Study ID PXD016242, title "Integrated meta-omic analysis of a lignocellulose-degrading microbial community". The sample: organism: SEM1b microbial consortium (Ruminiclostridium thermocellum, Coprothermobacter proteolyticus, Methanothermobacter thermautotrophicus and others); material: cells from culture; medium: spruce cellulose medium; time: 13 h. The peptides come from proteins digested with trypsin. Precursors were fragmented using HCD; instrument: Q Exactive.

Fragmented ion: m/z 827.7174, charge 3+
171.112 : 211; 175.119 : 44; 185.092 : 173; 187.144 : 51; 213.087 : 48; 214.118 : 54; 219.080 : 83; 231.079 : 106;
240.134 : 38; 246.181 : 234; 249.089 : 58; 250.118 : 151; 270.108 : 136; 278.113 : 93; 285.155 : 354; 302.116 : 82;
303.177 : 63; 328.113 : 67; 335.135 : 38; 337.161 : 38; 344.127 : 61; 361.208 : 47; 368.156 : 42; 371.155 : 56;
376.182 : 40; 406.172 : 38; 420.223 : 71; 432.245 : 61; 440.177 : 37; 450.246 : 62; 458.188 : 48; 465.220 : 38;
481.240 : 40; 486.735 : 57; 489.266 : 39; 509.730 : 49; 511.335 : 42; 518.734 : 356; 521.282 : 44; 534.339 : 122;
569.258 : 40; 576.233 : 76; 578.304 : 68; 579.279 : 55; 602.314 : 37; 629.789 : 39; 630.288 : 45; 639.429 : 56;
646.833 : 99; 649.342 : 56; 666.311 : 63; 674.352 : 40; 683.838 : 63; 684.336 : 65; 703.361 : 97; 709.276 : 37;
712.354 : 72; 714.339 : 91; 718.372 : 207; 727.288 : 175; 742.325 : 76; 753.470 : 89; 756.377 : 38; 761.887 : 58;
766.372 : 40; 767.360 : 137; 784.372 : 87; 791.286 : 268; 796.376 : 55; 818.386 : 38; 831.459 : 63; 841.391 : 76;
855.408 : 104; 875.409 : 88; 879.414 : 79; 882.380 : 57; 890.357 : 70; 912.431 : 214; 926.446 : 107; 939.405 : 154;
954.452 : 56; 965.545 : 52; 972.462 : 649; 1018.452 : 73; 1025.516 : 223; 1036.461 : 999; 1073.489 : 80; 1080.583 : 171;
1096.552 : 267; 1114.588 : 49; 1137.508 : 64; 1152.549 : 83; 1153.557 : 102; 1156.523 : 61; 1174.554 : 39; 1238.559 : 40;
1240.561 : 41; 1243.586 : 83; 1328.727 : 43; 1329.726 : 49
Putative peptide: AVNYGAAHGALAM[+15.9949]TTPGDTSM[+15.9949]ADVK - secure
PTMs: oxidation on M13 and oxidation on M21 | Error: -0.3 ppm | Explained intensity: 60% | Cleavages seen: 18 of 24 | Precursor neutral mass: 2480.130 Da | Residues the ladder does not order: A1-V2, Y4-H8, V24-K25
Peak assignments:
171.11  b2
214.12  VN internal
219.08  AM[+15.9949] internal
231.08  M[+15.9949]T-H2O internal
246.18  y2
249.09  M[+15.9949]T internal
250.12  NY-CO internal
270.11  PGD internal
278.11  NY internal
285.16  b3
335.14  NYG internal
337.16  GAAH internal
361.21  y3
371.16  TPGD internal
406.17  NYGA internal
432.25  y4
458.19  PGDTS internal
486.74  y10-CH4SO(2+)
509.73  y10-H2O(2+)
518.73  y10(2+)
569.26  y11(2+)
579.28  y5
602.31  y6-CH4SO
630.29  b7-NH3
666.31  y6
703.36  y7-CH4SO
714.34  b15-H2O(2+)
756.38  a8
767.36  y7
784.37  b8
818.39  y8-CH4SO
841.39  b9
875.41  y9-CH4SO
882.38  y8
912.43  b10
939.41  y9
972.46  y10-CH4SO
1018.45  y10-H2O
1025.52  b11
1036.46  y10
1096.55  b12
1137.51  y11
1174.55  y12-CH4SO
1238.56  y12
1243.59  b13